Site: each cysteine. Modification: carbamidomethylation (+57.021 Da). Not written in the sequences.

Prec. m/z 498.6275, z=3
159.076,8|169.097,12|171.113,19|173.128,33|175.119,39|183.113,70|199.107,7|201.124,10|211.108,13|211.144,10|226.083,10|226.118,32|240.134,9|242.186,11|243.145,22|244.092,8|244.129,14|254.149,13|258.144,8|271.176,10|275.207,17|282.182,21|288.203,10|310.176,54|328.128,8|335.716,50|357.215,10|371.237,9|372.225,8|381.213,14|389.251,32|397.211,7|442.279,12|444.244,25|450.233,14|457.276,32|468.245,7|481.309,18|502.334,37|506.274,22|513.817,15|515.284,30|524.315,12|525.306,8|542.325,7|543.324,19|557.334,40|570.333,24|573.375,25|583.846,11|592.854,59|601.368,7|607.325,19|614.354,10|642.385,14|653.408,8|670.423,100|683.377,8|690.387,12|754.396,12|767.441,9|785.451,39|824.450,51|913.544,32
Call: (-17.03)-QVVASIKDPAINKK
How sure: secure
Other candidates: none
Modified residues: cyclisation to pyroglutamate on the N-terminus; Monoisotopic mass: 1492.8613 Da; Mass error: -0.4 ppm; Share of listed intensity explained: 73%; Bonds covered: 11 of 13; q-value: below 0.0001; Protein match: Extra-cytoplasmic solute receptor protein (bug, Q1LDI3); Protein's organism: Cupriavidus metallidurans; Measured neutral mass: 1492.861 Da; Order not fixed by the main ion series: Q1-V2
Annotation:
159.076,8 "internal-AS"|169.097,12 "internal-PA"|171.113,19 "internal-VA"|173.128,33 "internal-SI-CO"|175.119,39 "unknown"|183.113,70 "a2"|199.107,7 "unknown"|201.124,10 "internal-SI"|211.108,13 "b2"|211.144,10 "unknown"|226.083,10 "unknown"|226.118,32 "unknown"|240.134,9 "internal-VAS-H2O"|242.186,11 "internal-IK"|243.145,22 "internal-NK"|244.092,8 "unknown"|244.129,14 "internal-KD"|254.149,13 "unknown"|258.144,8 "internal-VAS"|271.176,10 "unknown"|275.207,17 "y2"|282.182,21 "a3"|288.203,10 "unknown"|310.176,54 "b3"|328.128,8 "unknown"|335.716,50 "y6++"|357.215,10 "internal-IKD"|371.237,9 "y3-H2O"|372.225,8 "y3-NH3"|381.213,14 "b4"|389.251,32 "y3"|397.211,7 "internal-DPAI"|442.279,12 "unknown"|444.244,25 "internal-SIKD"|450.233,14 "b5-H2O"|457.276,32 "y8++"|468.245,7 "b5"|481.309,18 "unknown"|502.334,37 "y4"|506.274,22 "unknown"|513.817,15 "y9++"|515.284,30 "unknown"|524.315,12 "internal-PAINK"|525.306,8 "unknown"|542.325,7 "unknown"|543.324,19 "unknown"|557.334,40 "y10++"|570.333,24 "unknown"|573.375,25 "y5"|583.846,11 "y11-H2O++"|592.854,59 "y11++"|601.368,7 "unknown"|607.325,19 "unknown"|614.354,10 "unknown"|642.385,14 "y12++"|653.408,8 "unknown"|670.423,100 "y6"|683.377,8 "unknown"|690.387,12 "unknown"|754.396,12 "unknown"|767.441,9 "y7-H2O"|785.451,39 "y7"|824.450,51 "b8"|913.544,32 "y8"

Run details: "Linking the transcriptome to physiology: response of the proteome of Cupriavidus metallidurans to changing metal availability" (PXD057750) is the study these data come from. Sample origin: Cupriavidus metallidurans CH34. Sample details: medium: Tris-buffered mineral salt medium with sodium gluconate. The protease used was trypsin. Fragmentation by HCD; spectra measured on Orbitrap Exploris 480.